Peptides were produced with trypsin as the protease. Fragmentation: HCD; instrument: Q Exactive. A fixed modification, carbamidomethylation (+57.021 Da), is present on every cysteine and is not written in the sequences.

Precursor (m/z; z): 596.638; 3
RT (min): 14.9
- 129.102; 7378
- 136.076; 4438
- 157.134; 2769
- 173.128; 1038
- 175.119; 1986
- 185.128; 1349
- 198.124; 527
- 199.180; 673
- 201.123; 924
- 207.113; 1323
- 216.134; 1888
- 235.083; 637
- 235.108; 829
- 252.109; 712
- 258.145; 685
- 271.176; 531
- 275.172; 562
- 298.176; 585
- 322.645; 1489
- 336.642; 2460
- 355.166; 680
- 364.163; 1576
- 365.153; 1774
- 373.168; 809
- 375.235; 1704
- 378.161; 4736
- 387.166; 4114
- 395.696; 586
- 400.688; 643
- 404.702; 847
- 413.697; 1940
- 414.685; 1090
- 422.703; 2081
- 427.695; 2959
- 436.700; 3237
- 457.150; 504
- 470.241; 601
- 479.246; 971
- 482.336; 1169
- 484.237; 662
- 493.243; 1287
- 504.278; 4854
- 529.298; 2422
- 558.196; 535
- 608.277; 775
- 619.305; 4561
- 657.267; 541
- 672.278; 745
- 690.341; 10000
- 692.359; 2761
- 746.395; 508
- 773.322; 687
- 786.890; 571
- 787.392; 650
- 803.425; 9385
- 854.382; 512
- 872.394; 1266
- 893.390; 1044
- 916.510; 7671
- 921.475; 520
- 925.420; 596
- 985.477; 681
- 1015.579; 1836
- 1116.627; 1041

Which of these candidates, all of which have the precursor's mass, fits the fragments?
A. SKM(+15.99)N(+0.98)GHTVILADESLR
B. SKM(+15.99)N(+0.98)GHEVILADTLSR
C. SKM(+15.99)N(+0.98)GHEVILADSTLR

Option A: SKM(+15.99)N(+0.98)GHTVILADESLR.

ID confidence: probable, 90%
Identified fragments: [(157.13, "internal LA-CO"), (173.13, "internal TV-CO"), (175.12, "y_1"), (185.13, "internal LA"), (198.12, "b_2-H2O"), (201.12, "internal TV"), (216.13, "b_2"), (271.18, "y_2-NH3"), (336.64, "b_6^2"), (375.24, "y_3"), (378.16, "b_7-H2O^2"), (387.17, "b_7^2"), (427.70, "b_8-H2O^2"), (436.70, "b_8^2"), (457.15, "internal M(+15.99)N(+0.98)GH"), (484.24, "b_9-H2O^2"), (493.24, "b_9^2"), (504.28, "y_4"), (608.28, "b_6-CH4SO"), (619.31, "y_5"), (672.28, "b_6"), (690.34, "y_6"), (773.32, "b_7"), (786.89, "y_14^2"), (787.39, "y_14^2 M+1"), (803.43, "y_7"), (854.38, "b_8-H2O"), (872.39, "b_8"), (916.51, "y_8"), (921.48, "b_9-CH4SO"), (985.48, "b_9"), (1015.58, "y_9"), (1116.63, "y_10")]